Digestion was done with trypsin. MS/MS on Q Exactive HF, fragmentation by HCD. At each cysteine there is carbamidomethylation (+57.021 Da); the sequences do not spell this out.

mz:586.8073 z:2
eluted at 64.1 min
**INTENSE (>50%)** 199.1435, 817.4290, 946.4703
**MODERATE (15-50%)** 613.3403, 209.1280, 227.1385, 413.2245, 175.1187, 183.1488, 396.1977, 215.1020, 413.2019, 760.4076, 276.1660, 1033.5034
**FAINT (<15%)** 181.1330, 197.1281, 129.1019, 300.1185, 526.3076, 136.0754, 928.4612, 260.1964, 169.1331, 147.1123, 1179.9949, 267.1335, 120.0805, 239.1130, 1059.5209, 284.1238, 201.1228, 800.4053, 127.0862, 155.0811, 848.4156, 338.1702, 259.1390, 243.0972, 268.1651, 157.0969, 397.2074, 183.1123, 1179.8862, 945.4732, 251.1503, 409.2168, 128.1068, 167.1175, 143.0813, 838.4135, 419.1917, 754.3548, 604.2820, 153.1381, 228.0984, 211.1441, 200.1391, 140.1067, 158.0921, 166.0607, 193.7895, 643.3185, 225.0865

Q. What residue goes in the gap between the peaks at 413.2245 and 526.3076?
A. For a gap of 113.0831, the match is leucine or isoleucine (L/I), with residue mass 113.0841.

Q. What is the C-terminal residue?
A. Arginine (R).

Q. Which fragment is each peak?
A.
m/z 199.1435: a2
m/z 817.4290: y7
m/z 946.4703: y8
m/z 613.3403: y5
m/z 209.1280: b2-H2O
m/z 227.1385: b2
m/z 413.2245: y3
m/z 175.1187: y1
m/z 396.1977: y3-NH3
m/z 413.2019: b4
m/z 760.4076: y6
m/z 276.1660: y2
m/z 1033.5034: y9
m/z 526.3076: y4
m/z 928.4612: y8-H2O
m/z 120.0805: immonium F
m/z 239.1130: internal HT
m/z 201.1228: internal SI
m/z 800.4053: y7-NH3
m/z 338.1702: b3-H2O
m/z 259.1390: y2-NH3
m/z 183.1123: internal SI-H2O
m/z 251.1503: internal IH
m/z 409.2168: y7 2+
m/z 140.1067: b1
m/z 158.0921: y1-NH3

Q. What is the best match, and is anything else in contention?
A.
  (+26.02)-LSEGFSIHTR, probability 0.90

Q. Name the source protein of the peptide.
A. Proteasome subunit beta type-1 (PSMB1, P20618), residues 57 to 66.

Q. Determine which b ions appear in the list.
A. b1, b2 and b4.

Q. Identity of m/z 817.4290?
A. The peak at m/z 817.4290 is the ion y7, which here means the last 7 residues (GFSIHTR), charge 1+.